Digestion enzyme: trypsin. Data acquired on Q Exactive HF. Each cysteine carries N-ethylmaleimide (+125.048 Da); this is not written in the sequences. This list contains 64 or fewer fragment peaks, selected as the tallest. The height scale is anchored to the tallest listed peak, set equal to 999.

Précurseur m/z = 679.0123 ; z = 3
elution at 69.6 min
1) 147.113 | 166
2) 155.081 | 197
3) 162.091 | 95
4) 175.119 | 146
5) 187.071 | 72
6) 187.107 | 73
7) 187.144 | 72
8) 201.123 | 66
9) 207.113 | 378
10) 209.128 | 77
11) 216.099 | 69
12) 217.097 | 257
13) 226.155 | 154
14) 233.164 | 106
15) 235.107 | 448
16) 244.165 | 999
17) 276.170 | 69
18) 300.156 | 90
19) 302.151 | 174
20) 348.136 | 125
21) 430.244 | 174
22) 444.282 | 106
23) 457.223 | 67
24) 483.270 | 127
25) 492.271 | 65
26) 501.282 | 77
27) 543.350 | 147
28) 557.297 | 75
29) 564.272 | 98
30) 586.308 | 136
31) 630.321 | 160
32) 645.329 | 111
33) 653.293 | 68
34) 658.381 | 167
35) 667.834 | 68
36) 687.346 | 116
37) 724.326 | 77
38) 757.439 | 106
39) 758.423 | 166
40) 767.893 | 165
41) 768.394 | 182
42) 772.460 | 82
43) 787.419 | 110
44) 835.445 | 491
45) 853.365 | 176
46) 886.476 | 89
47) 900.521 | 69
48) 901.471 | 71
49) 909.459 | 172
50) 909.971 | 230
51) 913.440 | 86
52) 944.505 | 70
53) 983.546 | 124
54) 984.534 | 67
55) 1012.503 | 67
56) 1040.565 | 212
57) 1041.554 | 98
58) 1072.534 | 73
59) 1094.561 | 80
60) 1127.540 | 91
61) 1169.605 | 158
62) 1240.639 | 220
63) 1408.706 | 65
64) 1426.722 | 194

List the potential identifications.
FSMPGFKAEGPEVDVSLPK (very high, 99%)

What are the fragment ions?
147.113 y1 | 244.165 y2 | 444.282 y4 | 543.350 y5 | 658.381 y6 | 757.439 y7 | 886.476 y8 | 983.546 y9 | 492.271 y9 2+ | 1040.565 y10 | 1169.605 y11 | 1240.639 y12 | 835.445 y16 2+ | 557.297 y16 3+ | 235.107 b2 | 226.155 y2-H2O | 483.270 y9-H2O 2+ | 217.097 b2-H2O | 348.136 b3-H2O | 207.113 a2 | 155.081 internal PG | 187.071 internal EG | 187.107 internal VS | 201.123 internal SL | 276.170 internal FK | 302.151 internal PGF | 430.244 internal PGFK | 501.282 internal PGFKA | 630.321 internal PGFKAE